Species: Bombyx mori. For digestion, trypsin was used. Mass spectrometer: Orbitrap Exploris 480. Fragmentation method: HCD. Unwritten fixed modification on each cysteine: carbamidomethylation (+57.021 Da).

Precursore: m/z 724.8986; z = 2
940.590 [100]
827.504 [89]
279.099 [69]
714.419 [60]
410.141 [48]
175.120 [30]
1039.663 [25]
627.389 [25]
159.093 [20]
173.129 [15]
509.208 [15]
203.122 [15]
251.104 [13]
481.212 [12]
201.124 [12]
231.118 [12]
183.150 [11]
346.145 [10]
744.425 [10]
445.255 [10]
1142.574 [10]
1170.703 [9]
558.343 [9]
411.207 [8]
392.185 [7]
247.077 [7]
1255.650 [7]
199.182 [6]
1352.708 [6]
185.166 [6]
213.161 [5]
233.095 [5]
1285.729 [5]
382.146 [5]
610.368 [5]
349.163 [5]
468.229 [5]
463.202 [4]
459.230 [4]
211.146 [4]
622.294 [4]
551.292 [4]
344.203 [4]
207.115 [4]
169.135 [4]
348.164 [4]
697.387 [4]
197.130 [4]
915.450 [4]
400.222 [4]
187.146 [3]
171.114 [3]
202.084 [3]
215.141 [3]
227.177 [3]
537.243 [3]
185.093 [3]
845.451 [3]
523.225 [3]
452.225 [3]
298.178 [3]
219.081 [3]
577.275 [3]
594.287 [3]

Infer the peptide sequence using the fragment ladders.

With m/z 724.8986 and charge 2+, the precursor has a neutral mass of 1447.783 Da.

y series, reading in from the C-terminus, initial value water plus a proton (19.018):
y1 175.120: +156.102 = R
y ion 627.389: +452.269 = an unresolved gap
y ion 714.419: +87.030 = S
y ion 827.504: +113.085 = L/I
y ion 940.590: +113.086 = L/I
y ion 1039.663: +99.073 = V
y ion 1170.703: +131.040 = M
y ion 1285.729: +115.026 = D
What remains between the final y ion and the whole peptide (MH+)? 163.06 = Y

b fragments, read from the N-terminus, starting with one proton (1.007):
b2 279.099: +278.092 = possibly D + Y, or F + M, or M + M(+15.99)
b3 410.141: +131.042 = M
b4 509.208: +99.067 = V
b5 622.294: +113.086 = L/I

So far the sequence reads YDMVLLS[452.269]R, with masses in place of the unread parts. L is written for L/I.

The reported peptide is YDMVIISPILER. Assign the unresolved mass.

452.269 = PILE (calculated 452.263)
Peptide mass: 1447.774 Da (calculated).

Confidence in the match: 0.99
Annotation:
- int. IS-CO, 173.129
- y1, 175.120
- int. PI-CO, 183.150
- int. SP, 185.093
- int. VI-CO, 185.166
- int. II-CO, 199.182
- int. IS, 201.124
- int. MV-CO, 203.122
- int. PI, 211.146
- int. VI, 213.161
- int. DM-CO, 219.081
- int. II, 227.177
- int. MV, 231.118
- int. DM, 247.077
- a2, 251.104
- b2, 279.099
- int. ISP, 298.178
- int. MVI, 344.203
- int. DMV, 346.145
- a3, 382.146
- y3-NH3, 400.222
- b3, 410.141
- int. DMVI, 459.230
- a4, 481.212
- b4, 509.208
- b5, 622.294
- y5, 627.389
- y6-NH3, 697.387
- y6, 714.419
- y7, 827.504
- y8, 940.590
- y9, 1039.663
- y10, 1170.703
- y11, 1285.729